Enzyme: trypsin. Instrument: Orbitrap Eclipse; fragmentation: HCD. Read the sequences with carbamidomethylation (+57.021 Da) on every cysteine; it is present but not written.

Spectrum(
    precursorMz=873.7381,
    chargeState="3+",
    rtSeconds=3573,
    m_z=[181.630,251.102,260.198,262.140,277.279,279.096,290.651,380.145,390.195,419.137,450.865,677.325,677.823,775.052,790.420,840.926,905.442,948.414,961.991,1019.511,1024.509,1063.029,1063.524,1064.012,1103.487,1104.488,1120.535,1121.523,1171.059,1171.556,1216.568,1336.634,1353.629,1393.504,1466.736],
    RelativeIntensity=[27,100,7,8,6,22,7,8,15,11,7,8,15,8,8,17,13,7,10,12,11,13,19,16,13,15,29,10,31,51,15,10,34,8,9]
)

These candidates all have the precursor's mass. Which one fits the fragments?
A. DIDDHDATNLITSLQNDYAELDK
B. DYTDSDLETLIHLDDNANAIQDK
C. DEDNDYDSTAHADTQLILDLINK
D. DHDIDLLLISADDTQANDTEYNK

Best fit: B

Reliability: very strong, 99%
Marked peaks:
251.102,a2
1171.556,y21^2+i
1353.629,y12
1171.059,y21^2
1120.535,y20^2
279.096,b2
1063.524,y19^2+i
840.926,y15^2
1216.568,y11
1104.488,y10+i
390.195,y3
1063.029,y19^2
905.442,y16^2
1103.487,y10
1019.511,y18^2
419.137,int(TDSD)
1336.634,y12-NH3
961.991,y17^2
1466.736,y13
790.420,y14^2
677.325,y12^2
380.145,b3
262.140,y2